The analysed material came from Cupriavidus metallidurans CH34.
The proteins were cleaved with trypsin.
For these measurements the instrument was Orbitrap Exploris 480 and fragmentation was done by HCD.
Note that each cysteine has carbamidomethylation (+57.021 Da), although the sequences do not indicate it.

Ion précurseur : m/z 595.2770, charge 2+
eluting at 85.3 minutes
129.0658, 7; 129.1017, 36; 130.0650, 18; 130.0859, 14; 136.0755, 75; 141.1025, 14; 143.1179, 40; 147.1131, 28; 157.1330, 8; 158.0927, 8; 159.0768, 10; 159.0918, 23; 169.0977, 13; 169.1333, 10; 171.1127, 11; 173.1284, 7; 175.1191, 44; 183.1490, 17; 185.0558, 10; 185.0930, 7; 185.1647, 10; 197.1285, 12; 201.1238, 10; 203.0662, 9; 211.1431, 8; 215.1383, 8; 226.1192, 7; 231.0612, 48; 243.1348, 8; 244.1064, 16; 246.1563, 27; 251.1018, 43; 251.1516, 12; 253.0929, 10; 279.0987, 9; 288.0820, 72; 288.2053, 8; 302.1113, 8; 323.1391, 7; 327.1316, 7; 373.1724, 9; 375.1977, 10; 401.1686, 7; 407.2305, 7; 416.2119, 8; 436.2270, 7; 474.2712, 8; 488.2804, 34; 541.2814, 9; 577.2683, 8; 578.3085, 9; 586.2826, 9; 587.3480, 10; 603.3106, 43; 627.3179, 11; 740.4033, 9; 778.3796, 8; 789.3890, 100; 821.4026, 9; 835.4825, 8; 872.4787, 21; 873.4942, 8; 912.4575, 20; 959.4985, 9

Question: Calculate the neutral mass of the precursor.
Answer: 1188.539 Da, where the mass equals 2 times (m/z − 1.00728).

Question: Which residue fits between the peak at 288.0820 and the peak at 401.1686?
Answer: The spacing of 113.0866 matches leucine or isoleucine (L/I), whose residue mass is 113.0841.

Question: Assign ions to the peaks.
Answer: 789.3890 (y6), 288.0820 (b3), 231.0612 (b2), 175.1191 (y1), 603.3106 (y5), 488.2804 (y4), 246.1563 (y2), 159.0918 (imm. W), 375.1977 (y3), 203.0662 (a2), 959.4985 (y8), 373.1724 (a4), 158.0927 (y1-NH3), 401.1686 (b4)

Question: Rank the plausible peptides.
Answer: DDGLWDIEAR
Conf.: almost certain, 99%

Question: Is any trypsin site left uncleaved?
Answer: Zero.

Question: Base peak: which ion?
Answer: The m/z 789.3890 peak is y6, meaning the last 6 residues (WDIEAR), charge 1+.